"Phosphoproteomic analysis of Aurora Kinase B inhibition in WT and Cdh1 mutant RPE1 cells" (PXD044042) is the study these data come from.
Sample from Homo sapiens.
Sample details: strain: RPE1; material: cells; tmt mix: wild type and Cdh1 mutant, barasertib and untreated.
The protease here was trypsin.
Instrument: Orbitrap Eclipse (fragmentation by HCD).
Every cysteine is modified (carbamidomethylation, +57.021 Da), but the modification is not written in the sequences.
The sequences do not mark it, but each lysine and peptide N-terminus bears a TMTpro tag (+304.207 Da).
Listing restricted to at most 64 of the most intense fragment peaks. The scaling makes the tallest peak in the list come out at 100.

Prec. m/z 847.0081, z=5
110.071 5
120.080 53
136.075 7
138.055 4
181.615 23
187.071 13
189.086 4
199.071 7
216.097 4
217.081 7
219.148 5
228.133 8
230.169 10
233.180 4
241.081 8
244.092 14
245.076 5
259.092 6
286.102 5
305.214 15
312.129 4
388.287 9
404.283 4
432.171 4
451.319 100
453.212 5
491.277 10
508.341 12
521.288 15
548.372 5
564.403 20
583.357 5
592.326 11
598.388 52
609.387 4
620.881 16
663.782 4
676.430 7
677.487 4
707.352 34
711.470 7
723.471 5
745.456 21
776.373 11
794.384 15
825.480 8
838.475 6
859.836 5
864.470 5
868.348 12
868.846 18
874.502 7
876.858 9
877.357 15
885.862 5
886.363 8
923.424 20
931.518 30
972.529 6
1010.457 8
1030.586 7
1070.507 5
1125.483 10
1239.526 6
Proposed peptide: TDADSESDNSDNNTIFVQGLGEGVSTDQVGEFFK 0.90
Modifications: only the fixed ones
Molecular formula: C168[13C]14H278N42[15N]4O69
Calculated monoisotopic mass: 4230.0010 Da
Error: +0.7 ppm
Share of listed intensity explained: 61%
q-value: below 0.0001
Protein match: TATA-binding protein-associated factor 2N (TAF15, Q92804)
Protein positions: 222-255
Organism: Homo sapiens
Measured neutral mass: 4230.004 Da
Order taken from the database: T1-D2, S10-Q28
Matched peaks:
120.080 F immonium
187.071 internal DA
189.086 internal ST
199.071 internal SE-H2O
216.097 internal NT
217.081 internal SE
228.133 internal VQ
244.092 internal DQ
305.214 whole tag
432.171 internal STDQ
451.319 y1
521.288 b2
592.326 b3
598.388 y2
707.352 b4
745.456 y3
776.373 b5-H2O
794.384 b5
874.502 y4
923.424 b6
931.518 y5
1010.457 b7
1030.586 y6
1125.483 b8
1239.526 b9